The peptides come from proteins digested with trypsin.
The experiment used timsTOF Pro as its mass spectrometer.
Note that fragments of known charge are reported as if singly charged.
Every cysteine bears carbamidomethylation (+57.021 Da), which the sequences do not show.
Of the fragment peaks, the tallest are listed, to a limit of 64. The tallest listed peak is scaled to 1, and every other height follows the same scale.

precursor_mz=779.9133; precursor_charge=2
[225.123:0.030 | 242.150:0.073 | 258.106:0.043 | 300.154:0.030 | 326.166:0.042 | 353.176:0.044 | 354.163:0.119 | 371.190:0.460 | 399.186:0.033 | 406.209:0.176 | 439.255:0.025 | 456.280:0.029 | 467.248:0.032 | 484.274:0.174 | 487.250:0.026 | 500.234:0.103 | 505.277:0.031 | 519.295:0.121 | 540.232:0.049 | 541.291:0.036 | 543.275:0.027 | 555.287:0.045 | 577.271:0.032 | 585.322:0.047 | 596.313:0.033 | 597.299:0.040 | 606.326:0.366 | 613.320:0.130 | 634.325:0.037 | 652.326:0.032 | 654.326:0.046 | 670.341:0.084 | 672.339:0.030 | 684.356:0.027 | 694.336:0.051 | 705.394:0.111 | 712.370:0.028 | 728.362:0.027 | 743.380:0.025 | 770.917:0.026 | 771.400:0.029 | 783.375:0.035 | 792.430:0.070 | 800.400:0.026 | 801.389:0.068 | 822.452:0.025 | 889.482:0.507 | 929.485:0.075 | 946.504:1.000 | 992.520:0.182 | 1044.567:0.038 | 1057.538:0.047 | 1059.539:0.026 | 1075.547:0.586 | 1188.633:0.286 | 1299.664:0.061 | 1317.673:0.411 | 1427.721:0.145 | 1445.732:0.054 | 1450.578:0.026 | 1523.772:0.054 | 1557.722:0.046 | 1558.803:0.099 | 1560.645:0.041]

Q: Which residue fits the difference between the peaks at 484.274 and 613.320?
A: A residue mass of 129.043, that of glutamate (E), matches the observed gap of 129.046.

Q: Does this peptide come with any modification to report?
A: No modification to report.

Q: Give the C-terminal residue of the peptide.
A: Lysine, K.

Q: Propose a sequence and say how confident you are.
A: LQELEGPSVSIMQK
Match confidence: 99%

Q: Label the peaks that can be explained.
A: 946.504 is y9, 1075.547 is y10, 889.482 is y8, 371.190 is b3, 1317.673 is y12, 606.326 is y5, 1188.633 is y11, 406.209 is y3, 484.274 is b4, 1427.721 is y13-H2O, 613.320 is b5, 519.295 is y4, 354.163 is b3-NH3, 705.394 is y6, 500.234 is int. QELE, 670.341 is b6, 929.485 is y9-NH3, 242.150 is b2, 792.430 is y7, 1299.664 is y12-H2O, 1445.732 is y13, 585.322 is a5, 1057.538 is y10-H2O, 258.106 is int. QE, 652.326 is b6-H2O, 467.248 is b4-NH3, 300.154 is int. LEG, 225.123 is b2-NH3, 456.280 is a4, 771.400 is precursor-NH3 2+

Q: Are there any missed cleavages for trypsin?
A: None present.

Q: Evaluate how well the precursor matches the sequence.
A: Expected m/z 779.9109; deviation +3.1 ppm.

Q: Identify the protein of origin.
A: Collagen alpha-1(XIV) chain (Col14a1, Q80X19), residues 992 to 1005.